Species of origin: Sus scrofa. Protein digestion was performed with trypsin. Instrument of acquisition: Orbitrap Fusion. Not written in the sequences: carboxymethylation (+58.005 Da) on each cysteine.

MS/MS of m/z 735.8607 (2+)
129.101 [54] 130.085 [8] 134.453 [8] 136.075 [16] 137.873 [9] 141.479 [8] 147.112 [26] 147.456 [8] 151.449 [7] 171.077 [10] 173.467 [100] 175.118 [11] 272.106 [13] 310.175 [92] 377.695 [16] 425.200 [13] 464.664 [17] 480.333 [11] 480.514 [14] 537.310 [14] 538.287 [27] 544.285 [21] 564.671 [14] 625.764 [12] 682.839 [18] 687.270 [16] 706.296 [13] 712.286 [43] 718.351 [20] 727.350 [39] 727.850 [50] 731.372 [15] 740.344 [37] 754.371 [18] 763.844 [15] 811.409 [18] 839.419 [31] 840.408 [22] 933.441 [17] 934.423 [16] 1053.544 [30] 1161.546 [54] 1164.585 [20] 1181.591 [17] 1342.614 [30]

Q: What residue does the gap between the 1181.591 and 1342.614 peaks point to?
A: The distance between the peaks is 161.023, which fits the residue mass of cysteine (C) with carboxymethylation, 161.015.

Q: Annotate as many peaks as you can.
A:
y1 +K	147.112
y2 +Y	310.175
y3 +D	425.200
y4 +I	538.287
y6 +SD	740.344
y7 +V	839.419
y9 +TL	1053.544
y10 +Q	1181.591
y11 +C	1342.614
b6	731.372
b8 +SD	933.441
b10 +ID	1161.546
y1-H2O	129.101
y1-NH3	130.085
y10-NH3	1164.585
b2-H2O	272.106
parent-NH3²⁺	727.350
imm Y	136.075
parent-NH3²⁺ M+1	727.850

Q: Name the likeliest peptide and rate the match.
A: KCQTLVSDIDYK
ID confidence: 99%
Alternative assignments: -

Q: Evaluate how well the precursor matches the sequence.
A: Referenced to the computed m/z of 735.8609, the error is -0.2 ppm.

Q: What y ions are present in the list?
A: y1, y2, y3, y4, y6, y7, y9, y10 and y11.

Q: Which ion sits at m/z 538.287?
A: The peak at m/z 538.287 is the ion y4, which here means the last 4 residues (IDYK), charge 1+.